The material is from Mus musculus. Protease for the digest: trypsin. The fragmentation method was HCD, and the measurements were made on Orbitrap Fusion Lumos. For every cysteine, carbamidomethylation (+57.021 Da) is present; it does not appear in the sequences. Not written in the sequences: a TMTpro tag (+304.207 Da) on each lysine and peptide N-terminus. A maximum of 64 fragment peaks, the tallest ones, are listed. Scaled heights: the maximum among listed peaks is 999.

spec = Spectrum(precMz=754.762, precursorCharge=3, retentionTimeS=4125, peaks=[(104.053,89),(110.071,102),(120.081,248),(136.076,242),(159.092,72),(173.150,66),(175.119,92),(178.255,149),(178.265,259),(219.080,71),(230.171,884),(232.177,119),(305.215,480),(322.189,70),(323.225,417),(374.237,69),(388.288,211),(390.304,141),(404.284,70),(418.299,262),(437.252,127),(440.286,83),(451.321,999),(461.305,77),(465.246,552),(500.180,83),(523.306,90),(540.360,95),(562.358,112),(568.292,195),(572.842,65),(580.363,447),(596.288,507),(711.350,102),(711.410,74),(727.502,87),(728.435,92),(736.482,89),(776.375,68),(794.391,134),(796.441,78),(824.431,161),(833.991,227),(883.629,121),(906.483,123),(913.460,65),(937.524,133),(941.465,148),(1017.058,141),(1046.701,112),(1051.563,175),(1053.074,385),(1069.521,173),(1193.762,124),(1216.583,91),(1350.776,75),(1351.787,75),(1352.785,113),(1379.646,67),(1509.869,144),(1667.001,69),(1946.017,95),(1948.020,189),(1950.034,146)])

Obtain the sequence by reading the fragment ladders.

The neutral mass calculated from the precursor m/z 754.762 and charge 3+ is 2261.264 Da.

The y series is read from the C-terminus and starts from water plus a proton (19.018):
y1 451.321: +432.303 = K(+304.21)
y2 883.629: +432.308 = K(+304.21)
y3 1046.701: +163.072 = Y
y4 1193.762: +147.061 = F
y 1667.001: +473.239 = a stretch that the mass alone does not identify
MH+ exceeds the last y ion by 595.27, corresponding to a gap that fits C(+57.02) + M, after taking off the terminal +304.21 (order open)

The b series is read from the N-terminus and starts from a proton (1.007):
b1 465.246: +464.239 = C(+57.02) with the terminal +304.21
b2 596.288: +131.042 = M
b4 794.391: +198.103 = a gap that fits P + T (order open)
b5 941.465: +147.074 = F
b6 1069.521: +128.056 = Q
b7 1216.583: +147.062 = F
b8 1379.646: +163.063 = Y
From the last b ion up to MH+ less water: 864.61 = perhaps K(+304.21) + K(+304.21)

Result: CM<gap 198.103>FQFYKK, incomplete where a mass is shown.

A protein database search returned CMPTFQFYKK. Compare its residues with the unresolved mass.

- PT: calculated 198.100, observed 198.103
The whole peptide comes to 2261.252 Da, against 2261.264 measured.

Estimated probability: 99%
Matched peaks: 104.053 immonium M, 120.081 immonium F, 136.076 immonium Y, 305.215 intact tag, 437.252 a1, 451.321 y1, 465.246 b1, 568.292 a2, 596.288 b2, 776.375 b4-H2O, 794.391 b4, 833.991 y8++, 883.629 y2, 906.483 b9++, 913.460 a5, 941.465 b5, 1046.701 y3, 1069.521 b6, 1193.762 y4, 1216.583 b7, 1379.646 b8, 1667.001 y8